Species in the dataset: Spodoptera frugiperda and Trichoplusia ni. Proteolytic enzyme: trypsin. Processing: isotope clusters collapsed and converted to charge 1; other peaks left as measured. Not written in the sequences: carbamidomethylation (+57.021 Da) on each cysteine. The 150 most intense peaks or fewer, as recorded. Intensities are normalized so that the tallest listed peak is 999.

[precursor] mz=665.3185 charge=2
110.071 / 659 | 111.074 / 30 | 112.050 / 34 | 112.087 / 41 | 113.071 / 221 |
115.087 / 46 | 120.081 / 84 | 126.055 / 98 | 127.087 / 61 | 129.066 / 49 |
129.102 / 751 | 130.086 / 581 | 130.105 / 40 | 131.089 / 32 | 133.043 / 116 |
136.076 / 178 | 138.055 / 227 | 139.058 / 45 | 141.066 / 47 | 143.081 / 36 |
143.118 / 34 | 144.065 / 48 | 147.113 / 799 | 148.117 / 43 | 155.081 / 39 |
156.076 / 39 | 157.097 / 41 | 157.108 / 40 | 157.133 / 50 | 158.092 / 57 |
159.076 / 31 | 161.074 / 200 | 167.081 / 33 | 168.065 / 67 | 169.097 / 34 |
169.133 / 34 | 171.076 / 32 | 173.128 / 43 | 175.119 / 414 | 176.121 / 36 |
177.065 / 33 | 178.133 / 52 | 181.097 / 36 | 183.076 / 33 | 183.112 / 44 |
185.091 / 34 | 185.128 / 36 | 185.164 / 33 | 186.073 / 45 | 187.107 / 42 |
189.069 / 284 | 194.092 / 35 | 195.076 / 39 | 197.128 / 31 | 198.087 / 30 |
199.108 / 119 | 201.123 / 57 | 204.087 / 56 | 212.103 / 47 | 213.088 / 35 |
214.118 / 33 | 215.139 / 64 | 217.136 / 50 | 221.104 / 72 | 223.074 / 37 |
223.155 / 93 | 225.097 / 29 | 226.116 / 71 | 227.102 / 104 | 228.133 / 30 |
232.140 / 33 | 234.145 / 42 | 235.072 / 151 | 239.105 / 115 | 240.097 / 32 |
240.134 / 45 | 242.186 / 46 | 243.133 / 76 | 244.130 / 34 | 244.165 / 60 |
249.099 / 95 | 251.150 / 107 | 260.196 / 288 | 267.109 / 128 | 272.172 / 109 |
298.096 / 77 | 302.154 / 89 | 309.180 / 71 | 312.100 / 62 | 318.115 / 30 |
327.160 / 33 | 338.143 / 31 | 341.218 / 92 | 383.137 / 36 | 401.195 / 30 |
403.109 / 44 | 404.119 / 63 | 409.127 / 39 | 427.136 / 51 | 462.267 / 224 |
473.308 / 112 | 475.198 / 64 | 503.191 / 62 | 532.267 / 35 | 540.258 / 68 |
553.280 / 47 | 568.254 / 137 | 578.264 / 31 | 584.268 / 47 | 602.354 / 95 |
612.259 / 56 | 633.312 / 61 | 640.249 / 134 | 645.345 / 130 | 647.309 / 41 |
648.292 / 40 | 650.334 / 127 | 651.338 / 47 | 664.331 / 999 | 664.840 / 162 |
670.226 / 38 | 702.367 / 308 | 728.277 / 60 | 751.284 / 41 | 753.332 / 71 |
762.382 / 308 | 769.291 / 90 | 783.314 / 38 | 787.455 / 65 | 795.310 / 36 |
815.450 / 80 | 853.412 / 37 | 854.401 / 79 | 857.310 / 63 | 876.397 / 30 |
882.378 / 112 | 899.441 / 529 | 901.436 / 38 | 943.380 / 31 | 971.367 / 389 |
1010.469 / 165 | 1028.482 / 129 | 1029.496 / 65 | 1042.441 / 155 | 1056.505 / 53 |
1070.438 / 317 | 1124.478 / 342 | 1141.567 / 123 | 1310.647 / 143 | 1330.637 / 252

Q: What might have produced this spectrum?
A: GMIEHCEGGVIK [firm]

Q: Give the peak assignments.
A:
m/z 147.113: y1
m/z 129.102: y1-H2O
m/z 110.071: immonium H
m/z 130.086: y1-NH3
m/z 899.441: y8
m/z 971.367: b9
m/z 1070.438: b10
m/z 762.382: y7
m/z 260.196: y2
m/z 189.069: b2
m/z 161.074: a2
m/z 1010.469: y9-H2O
m/z 1042.441: a10
m/z 568.254: b5
m/z 1028.482: y9
m/z 1141.567: y10
m/z 133.043: immonium C(cam)
m/z 473.308: y5
m/z 602.354: y6
m/z 302.154: b3
m/z 540.258: a5
m/z 427.136: int(EHC)
m/z 242.186: y2-H2O
m/z 148.117: y1+i
m/z 130.105: y1-H2O+i
m/z 409.127: int(EHC-H2O)
m/z 214.118: int(GGV)
m/z 131.089: y1-NH3+i
m/z 943.380: a9
m/z 111.074: immonium H+i